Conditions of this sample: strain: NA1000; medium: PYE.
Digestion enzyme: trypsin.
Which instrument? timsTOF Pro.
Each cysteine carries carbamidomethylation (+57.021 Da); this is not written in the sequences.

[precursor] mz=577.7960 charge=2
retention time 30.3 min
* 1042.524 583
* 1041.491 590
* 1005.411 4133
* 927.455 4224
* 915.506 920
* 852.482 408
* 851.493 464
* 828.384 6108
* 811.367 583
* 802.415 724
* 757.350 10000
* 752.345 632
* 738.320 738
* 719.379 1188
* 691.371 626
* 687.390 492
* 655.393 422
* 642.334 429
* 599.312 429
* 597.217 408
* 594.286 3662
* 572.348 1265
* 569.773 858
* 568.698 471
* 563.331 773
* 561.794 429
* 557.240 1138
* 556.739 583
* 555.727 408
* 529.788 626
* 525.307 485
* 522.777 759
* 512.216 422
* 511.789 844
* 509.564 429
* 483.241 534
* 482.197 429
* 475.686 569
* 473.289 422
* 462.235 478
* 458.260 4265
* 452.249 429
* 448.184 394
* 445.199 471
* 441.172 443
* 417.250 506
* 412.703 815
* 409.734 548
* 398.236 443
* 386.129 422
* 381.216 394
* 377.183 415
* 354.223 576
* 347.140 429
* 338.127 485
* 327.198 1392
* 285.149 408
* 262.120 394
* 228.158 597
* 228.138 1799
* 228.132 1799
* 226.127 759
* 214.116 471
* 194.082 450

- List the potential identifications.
  LNVAYGFNEK
Confidence: 0.99

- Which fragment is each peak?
  int. NV: 214.116
b2: 228.132
b3: 327.198
b4-NH3: 381.216
b4: 398.236
int. YGFN: 482.197
y5: 594.286
y6: 757.350
y7-NH3: 811.367
y7: 828.384
y8: 927.455
y9: 1041.491

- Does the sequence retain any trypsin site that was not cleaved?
  No site was missed.

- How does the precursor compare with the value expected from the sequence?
  Against the calculated m/z of 577.7957, the error is +0.6 ppm.